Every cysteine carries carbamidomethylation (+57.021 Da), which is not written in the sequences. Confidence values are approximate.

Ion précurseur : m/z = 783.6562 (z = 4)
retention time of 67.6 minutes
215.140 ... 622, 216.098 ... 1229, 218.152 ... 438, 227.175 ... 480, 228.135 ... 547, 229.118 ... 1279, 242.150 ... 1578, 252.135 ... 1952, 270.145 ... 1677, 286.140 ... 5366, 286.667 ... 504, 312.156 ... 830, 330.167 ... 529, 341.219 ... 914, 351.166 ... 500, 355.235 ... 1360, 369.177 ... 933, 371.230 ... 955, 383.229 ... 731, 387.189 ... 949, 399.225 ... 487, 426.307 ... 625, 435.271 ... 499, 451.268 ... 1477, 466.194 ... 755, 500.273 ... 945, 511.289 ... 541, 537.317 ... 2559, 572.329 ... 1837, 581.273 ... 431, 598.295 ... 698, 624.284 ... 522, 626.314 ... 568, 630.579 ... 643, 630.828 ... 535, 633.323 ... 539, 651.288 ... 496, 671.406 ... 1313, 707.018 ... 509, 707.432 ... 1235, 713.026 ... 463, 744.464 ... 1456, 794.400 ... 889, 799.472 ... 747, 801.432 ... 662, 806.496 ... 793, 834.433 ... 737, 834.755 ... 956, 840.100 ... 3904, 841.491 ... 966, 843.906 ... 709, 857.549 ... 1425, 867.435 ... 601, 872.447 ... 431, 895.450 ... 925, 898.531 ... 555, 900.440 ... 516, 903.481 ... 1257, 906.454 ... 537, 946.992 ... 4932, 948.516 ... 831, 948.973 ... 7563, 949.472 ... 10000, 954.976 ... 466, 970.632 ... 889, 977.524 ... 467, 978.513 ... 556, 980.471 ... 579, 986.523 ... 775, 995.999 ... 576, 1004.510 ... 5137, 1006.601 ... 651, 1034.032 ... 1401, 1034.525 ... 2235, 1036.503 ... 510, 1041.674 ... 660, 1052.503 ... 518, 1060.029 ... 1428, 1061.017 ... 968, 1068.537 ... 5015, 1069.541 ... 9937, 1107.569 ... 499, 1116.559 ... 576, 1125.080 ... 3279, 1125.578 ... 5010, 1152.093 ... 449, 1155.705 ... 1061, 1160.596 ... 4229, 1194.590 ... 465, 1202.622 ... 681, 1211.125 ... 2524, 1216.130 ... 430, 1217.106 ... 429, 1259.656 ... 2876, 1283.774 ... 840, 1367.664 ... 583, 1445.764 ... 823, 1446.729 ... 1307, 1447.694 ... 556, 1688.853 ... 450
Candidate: GIDITNPTALQDSGFRPSQEYGIVHFLR
Confidence: 0.99
Modifications: none; Chemical formula: C140H215N39O43; Calculated mass: 3130.5836 Da; Backbone bonds with an ion: 17 of 27; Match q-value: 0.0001; Order taken from the database: G1-D3, G14-F15, P17-Y21, G22-I23, F26-R28
Identified fragments:
mz,ion
286.140,b3
1004.510,y17++
1068.537,y18++
1125.578,y19++ isotope
946.992,y16++
1160.596,y20++
840.100,y22+++
1125.080,y19++
1259.656,y22++
1211.125,y21++
252.135,internal PTA-H2O
572.329,y4
270.145,internal PTA
242.150,internal LQ
1060.029,y18-NH3++
671.406,y5
229.118,internal ID
903.481,y15++
216.098,internal TN
841.491,y7
371.230,a4
500.273,b5
794.400,b8-H2O
312.156,internal DIT-H2O
1445.764,y12
383.229,internal PTAL
1202.622,y21-NH3++
801.432,y13++
215.140,internal IT
995.999,y17-NH3++
1116.559,y19-NH3++
626.314,internal PTALQD
978.513,b10-H2O
511.289,internal PTALQ
330.167,internal DIT
286.667,y4++
435.271,y3
1107.569,b11-NH3
399.225,b4
1152.093,y20-NH3++

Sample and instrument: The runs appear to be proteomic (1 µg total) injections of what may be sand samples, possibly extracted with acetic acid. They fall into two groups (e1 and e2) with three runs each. The peptides come from proteins digested with trypsin. Precursors were fragmented using HCD.